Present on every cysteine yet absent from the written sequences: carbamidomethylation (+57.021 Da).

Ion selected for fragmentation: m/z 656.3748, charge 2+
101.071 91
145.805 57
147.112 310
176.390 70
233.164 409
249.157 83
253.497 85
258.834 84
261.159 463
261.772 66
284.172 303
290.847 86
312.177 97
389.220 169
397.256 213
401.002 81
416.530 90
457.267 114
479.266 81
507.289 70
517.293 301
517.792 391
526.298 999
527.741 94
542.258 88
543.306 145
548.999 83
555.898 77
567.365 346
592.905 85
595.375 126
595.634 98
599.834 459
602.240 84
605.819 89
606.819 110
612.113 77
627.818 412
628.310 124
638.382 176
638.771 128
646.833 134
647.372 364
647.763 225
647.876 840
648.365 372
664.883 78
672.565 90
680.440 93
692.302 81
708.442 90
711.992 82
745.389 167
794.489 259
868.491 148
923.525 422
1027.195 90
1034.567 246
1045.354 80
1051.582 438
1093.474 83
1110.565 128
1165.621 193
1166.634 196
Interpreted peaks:
| m/z | ion |
|---|---|
| 526.298 | y9^2 |
| 261.159 | b2 |
| 599.834 | y10^2 |
| 1051.582 | y9 |
| 923.525 | y8 |
| 233.164 | a2 |
| 517.792 | y9-NH3^2 |
| 647.372 | precursor-H2O^2 |
| 567.365 | y5 |
| 147.112 | y1 |
| 284.172 | y2 |
| 517.293 | y9-H2O^2 |
| 794.489 | y7 |
| 1034.567 | y9-NH3 |
| 397.256 | y3 |
| 1166.634 | b10 M+1 |
| 1165.621 | b10 |
| 389.220 | b3 |
| 745.389 | b6 |
| 680.440 | y6 |
| 101.071 | Imm-Q |
Likeliest peptide: LFQENLGLLHK
Certainty: confident, 99%
Modifications: none | Formula: C61H98N16O16 | Monoisotopic mass: 1310.7347 Da | Precursor mass error: +0.3 ppm | Share of listed intensity explained: 55%

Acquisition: The sample: run type: standard. The technique used to fragment the peptides was HCD. Source: synthetic peptides.